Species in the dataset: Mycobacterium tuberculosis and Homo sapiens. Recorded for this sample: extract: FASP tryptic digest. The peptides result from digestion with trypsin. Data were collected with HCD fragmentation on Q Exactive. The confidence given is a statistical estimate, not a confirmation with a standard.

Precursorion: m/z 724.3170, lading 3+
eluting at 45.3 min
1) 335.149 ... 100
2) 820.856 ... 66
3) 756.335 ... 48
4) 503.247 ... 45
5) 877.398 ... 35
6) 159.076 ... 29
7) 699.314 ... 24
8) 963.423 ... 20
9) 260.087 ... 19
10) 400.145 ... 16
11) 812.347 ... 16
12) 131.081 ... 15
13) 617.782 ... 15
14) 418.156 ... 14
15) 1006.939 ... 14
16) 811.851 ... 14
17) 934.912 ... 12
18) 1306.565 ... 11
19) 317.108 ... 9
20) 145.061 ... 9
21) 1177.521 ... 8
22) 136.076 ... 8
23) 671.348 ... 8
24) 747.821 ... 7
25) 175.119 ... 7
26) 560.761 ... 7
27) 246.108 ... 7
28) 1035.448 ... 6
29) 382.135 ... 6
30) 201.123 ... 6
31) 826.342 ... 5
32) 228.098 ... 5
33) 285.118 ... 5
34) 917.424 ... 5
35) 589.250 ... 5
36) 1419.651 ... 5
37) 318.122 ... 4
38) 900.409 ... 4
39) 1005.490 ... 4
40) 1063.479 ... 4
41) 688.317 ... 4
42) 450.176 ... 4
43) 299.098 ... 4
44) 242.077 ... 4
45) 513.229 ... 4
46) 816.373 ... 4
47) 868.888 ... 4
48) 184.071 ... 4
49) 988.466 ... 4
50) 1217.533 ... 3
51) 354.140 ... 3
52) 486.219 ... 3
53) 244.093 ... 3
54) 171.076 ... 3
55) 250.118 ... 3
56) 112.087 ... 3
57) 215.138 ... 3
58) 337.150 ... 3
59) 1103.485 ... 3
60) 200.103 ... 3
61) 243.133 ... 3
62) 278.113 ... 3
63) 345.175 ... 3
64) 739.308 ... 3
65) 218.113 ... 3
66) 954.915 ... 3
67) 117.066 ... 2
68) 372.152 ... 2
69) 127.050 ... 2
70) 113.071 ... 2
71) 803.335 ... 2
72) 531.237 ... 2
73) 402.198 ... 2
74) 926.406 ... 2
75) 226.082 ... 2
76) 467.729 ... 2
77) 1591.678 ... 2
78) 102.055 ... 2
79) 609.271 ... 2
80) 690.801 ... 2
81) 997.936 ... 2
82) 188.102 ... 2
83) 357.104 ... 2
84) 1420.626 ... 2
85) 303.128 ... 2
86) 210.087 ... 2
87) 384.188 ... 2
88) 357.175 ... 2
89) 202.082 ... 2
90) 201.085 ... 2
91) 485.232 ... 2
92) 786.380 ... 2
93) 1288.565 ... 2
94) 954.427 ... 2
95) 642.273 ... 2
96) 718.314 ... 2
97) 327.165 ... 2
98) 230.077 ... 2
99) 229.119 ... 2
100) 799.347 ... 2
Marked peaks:
y1: 175.119
y2: 335.149
y3: 450.176
y7++: 467.729
y8: 1005.490
y8++: 503.247
y9++: 560.761
y10++: 617.782
y11++: 699.314
y12++: 756.335
y13++: 820.856
y14++: 877.398
y15++: 934.912
y16++: 963.423
y17++: 1006.939
y18++: 1035.448
b2: 159.076
b3: 246.108
b4: 303.128
b5: 418.156
b6: 531.237
y2-NH3: 318.122
y4-NH3: 589.250
y5-NH3: 688.317
y6-NH3: 816.373
y7-NH3: 917.424
y8-NH3: 988.466
y9-NH3: 1103.485
y10-NH3: 1217.533
y10-NH3++: 609.271
y11-NH3++: 690.801
y12-NH3++: 747.821
y13-H2O++: 811.851
y13-NH3++: 812.347
y14-NH3++: 868.888
y15-NH3++: 926.406
y16-NH3++: 954.915
y17-H2O++: 997.936
b3-H2O: 228.098
b4-H2O: 285.118
b5-H2O: 400.145
b6-H2O: 513.229
b7-H2O: 642.273
a2: 131.081
a3: 218.113
p-H2O+++: 718.314
int GS-CO: 117.066
int GS-H2O: 127.050
int GS: 145.061
int GSG-H2O: 184.071
int DI-CO: 201.123
int GSG: 202.082
int IE-CO: 215.138
int EN-H2O: 226.082
int DI: 229.119
int ND: 230.077
int SGD-H2O: 242.077
int IE: 243.133
int EN: 244.093
int NY-CO: 250.118
int SGD: 260.087
int NY: 278.113
int GSGD: 317.108
int IEN: 357.175
immonium E: 102.055
immonium R-NH3: 112.087
immonium Y: 136.076
Match: TGSGDIENYNDATQVRDC[Carbamidomethyl]R - 99%
Modifications: carbamidomethylation on C18
Intensity explained: 86%
Backbone bonds with an ion: 15 of 18
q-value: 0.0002